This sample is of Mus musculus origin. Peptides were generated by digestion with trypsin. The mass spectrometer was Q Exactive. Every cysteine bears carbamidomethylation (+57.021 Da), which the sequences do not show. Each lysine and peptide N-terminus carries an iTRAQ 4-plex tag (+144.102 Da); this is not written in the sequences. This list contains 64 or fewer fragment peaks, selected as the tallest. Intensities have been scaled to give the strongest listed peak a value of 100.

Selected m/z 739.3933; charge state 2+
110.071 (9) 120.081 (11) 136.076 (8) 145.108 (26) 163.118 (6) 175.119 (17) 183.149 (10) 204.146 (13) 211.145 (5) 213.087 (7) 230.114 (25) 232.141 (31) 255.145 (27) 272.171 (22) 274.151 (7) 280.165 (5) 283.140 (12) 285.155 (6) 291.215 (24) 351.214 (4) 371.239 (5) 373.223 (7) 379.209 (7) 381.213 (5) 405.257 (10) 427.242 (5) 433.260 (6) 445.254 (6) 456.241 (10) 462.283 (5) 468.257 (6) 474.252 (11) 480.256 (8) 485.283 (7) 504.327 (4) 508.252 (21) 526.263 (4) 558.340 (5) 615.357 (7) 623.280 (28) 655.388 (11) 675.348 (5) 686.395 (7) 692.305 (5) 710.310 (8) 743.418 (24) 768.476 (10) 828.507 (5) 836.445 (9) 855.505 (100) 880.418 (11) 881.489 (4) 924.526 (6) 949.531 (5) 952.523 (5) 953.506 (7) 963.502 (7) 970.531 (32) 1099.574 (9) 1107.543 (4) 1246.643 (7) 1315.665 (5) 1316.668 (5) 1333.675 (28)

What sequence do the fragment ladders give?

Neutral precursor mass: 1476.772 Da, from m/z 739.3933 at charge 2+.

Take water plus a proton (19.018) as the start and read the y series from the C-terminus:
y1 175.119: +156.101 = R
y2 272.171: +97.052 = P
y3 371.239: +99.068 = V
y4 485.283: +114.044 = N
y6 655.388: +170.105 = a gap that fits A + V, or G + L/I (order open)
y7 768.476: +113.088 = L/I
y8 855.505: +87.029 = S
y9 970.531: +115.026 = perhaps D
y10 1099.574: +129.043 = E
y11 1246.643: +147.069 = F
Gap from the last y ion to MH+: 231.14 = S with the terminal +144.10

For the b series, read from the N-terminus and start from a proton (1.007):
b1 232.141: +231.134 = S with the terminal +144.10
b2 379.209: +147.068 = F
b3 508.252: +129.043 = E
b4 623.280: +115.028 = perhaps D
b5 710.310: +87.030 = S
b7 880.418: +170.108 = a gap that fits A + V, or G + L/I (order open)
b9 1107.543: +227.125 = a gap that fits A + R, or L/I + N, or Q + V (order open)
Last b ion to MH+ minus water: 352.23 = unidentified residues

From b 880.418, y 655.388 and the neutral mass: 57.02 = G
From b 880.418, y 485.283 and the neutral mass: 113.09 = L/I

So far the sequence reads SFE<gap 115.028>SLGLNVPR, with masses in place of the unread parts. Read L as L or I.

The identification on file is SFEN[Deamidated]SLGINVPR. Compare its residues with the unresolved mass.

115.028 = N[Deamidated] (calculated 115.027)
Total: 1476.769 Da calculated, 1476.772 Da from the precursor.

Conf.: 0.99
Interpreted peaks: {"120.081": "F immonium", "145.108": "cleaved tag", "175.119": "y1", "204.146": "a1", "232.141": "b1", "255.145": "y2-NH3", "272.171": "y2", "285.155": "int GIN", "351.214": "a2", "371.239": "y3", "379.209": "b2", "468.257": "y4-NH3", "480.256": "a3", "485.283": "y4", "508.252": "b3", "623.280": "b4", "655.388": "y6", "692.305": "b5-H2O", "710.310": "b5", "768.476": "y7", "855.505": "y8", "880.418": "b7", "952.523": "y9-H2O", "953.506": "y9-NH3", "970.531": "y9", "1099.574": "y10", "1107.543": "b9", "1246.643": "y11"}